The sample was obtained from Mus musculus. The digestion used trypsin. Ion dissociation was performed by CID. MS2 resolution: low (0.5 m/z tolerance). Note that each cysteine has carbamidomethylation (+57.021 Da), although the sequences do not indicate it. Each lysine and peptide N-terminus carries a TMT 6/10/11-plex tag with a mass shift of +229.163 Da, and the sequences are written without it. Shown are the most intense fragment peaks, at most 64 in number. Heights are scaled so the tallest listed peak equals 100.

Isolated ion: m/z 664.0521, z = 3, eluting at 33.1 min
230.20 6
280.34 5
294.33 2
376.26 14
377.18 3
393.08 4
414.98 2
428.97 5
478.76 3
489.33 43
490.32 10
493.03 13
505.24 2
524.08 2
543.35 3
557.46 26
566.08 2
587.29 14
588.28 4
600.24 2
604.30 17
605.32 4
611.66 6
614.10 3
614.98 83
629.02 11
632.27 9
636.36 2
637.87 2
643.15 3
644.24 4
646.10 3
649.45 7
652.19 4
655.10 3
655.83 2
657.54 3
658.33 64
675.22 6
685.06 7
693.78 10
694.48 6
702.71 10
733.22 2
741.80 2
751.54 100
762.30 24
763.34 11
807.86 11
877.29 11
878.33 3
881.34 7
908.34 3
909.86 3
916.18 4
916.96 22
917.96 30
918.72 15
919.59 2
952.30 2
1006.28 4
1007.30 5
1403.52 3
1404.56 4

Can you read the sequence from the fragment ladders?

For the precursor at m/z 664.0521 in charge state 3+, the neutral mass is 1989.134 Da.

y ladder (C-terminus first), start = water + proton (19.018):
y1 376.26: +357.24 = K(+229.16)
y2 489.33: +113.07 = L/I
y3 604.30: +114.97 = D
y4 675.22: +70.92 = A
y5 762.30: +87.08 = S
y6 877.29: +114.99 = D
y7 1006.28: +128.99 = E
y? 1403.52: +397.24 = a gap, not read here
From the last y ion to the intact peptide (MH+): 586.62 = K(+229.16) with the terminal +229.16

The steps fix K<397.24>EDSADLK, where a mass stands for residues that they leave open. L = Leu or Ile.

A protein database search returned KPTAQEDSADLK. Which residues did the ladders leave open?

397.24 = PTAQ (calculated 397.196)
Calculated mass 1989.135 Da; observed 1989.134 Da.

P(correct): 0.99
Assignments:
- 376.26: y(1)
- 377.18: y(1)+i
- 489.33: y(2)
- 490.32: y(2)+i
- 493.03: b(5)^2
- 557.46: b(6)^2
- 587.29: b(1)
- 588.28: b(1)+i
- 604.30: y(3)
- 605.32: y(3)+i
- 614.98: b(7)^2
- 675.22: y(4)
- 702.71: y(11)^2
- 751.54: b(10)^2
- 762.30: y(5)
- 763.34: y(5)+i
- 807.86: b(11)^2
- 877.29: y(6)
- 878.33: y(6)+i
- 1006.28: y(7)
- 1403.52: y(11)